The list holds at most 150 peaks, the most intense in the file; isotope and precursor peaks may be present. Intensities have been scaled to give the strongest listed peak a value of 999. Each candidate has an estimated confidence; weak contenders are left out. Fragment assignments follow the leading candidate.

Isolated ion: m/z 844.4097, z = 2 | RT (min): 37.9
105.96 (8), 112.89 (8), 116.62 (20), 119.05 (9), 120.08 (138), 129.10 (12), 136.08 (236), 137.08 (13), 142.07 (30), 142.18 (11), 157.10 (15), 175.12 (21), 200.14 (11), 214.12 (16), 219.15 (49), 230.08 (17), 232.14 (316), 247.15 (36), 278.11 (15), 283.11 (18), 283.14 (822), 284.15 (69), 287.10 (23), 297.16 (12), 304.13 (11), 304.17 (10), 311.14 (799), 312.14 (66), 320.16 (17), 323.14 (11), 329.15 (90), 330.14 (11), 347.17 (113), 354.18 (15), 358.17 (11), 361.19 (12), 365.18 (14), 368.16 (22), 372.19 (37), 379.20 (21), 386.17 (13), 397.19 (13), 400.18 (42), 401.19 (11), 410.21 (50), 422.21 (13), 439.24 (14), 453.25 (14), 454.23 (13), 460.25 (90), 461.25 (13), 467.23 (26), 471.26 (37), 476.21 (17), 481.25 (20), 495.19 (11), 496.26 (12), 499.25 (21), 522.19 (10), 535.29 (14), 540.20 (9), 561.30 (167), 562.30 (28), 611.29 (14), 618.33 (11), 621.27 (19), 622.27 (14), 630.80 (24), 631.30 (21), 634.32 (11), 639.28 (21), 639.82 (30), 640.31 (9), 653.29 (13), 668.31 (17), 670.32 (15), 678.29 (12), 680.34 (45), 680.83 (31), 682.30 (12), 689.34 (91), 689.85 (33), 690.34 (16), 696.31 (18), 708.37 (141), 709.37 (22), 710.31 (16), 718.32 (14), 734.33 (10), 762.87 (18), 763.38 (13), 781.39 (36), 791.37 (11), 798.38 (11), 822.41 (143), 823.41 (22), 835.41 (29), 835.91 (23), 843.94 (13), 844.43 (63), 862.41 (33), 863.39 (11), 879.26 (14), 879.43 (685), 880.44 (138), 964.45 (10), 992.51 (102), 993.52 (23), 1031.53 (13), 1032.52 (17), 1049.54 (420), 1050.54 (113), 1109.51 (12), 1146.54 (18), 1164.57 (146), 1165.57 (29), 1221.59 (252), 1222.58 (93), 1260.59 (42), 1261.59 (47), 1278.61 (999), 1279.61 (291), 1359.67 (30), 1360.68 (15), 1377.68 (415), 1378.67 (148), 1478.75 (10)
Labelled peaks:
ion	m/z
y13	1278.61
a2	283.14
b2	311.14
y8	879.43
y10	1049.54
y14	1377.68
y2	232.14
y13 isotope	1279.61
y12	1221.59
immonium Y	136.08
y5	561.30
y11	1164.57
y7	822.41
y6	708.37
immonium F	120.08
y8 isotope	880.44
y3	347.17
y10 isotope	1050.54
y9	992.51
y12 isotope	1222.58
y14++	689.34
int VGGD	329.15
y4	460.25
a2 isotope	284.15
b2 isotope	312.14
b3	410.21
int FV-CO	219.15
y13-H2O isotope	1261.59
y14-H2O++	680.34
y13-H2O	1260.59
int FV	247.15
y14++ isotope	689.85
y8-NH3	862.41
y14-H2O++ isotope	680.83
y14-H2O	1359.67
precursor-H2O++	835.41
y11 isotope	1165.57
y5 isotope	562.30
b4	467.23
y13-H2O++	630.80
precursor-H2O++ isotope	835.91
int GGDG	287.10
y9 isotope	993.52
y7 isotope	823.41
y6 isotope	709.37
y13-H2O++ isotope	631.30
b6	639.28
y1	175.12
b6-H2O	621.27
y15++	762.87
int GGD	230.08
int VGG	214.12
int VG	157.10
y14-H2O isotope	1360.68
b6-H2O isotope	622.27
a4	439.24
y4 isotope	461.25
y15++ isotope	763.38
y10-H2O	1031.53
immonium Y isotope	137.08
b7-H2O	678.29
int VG-CO	129.10
b11-H2O	1109.51
b8-H2O	791.37
y3-NH3	330.14
int FVG	304.17
Best match: YFVGGDGLGNFTLDGR
Certainty: 99%
Could also be: n/a
Elemental formula: C76H110N20O24; Precursor mass error: +2.8 ppm; Backbone bonds with an ion: 15 of 15; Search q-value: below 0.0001; Source protein: Outer membrane protein assembly complex, YaeT protein (Celly_1946, F0RD67); Residues: 737-752; Neutral mass: 1686.805 Da

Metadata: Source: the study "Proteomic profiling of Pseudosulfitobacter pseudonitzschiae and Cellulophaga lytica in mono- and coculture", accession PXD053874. Species listed for the study: Cellulophaga lytica and Pseudosulfitobacter pseudonitzschiae. Conditions of this sample: material: cells from agar colonies; medium: RMAR agar (1.2% agar). The protease used was trypsin. Fragmentation was carried out by HCD, with Orbitrap Exploris 480 as the instrument.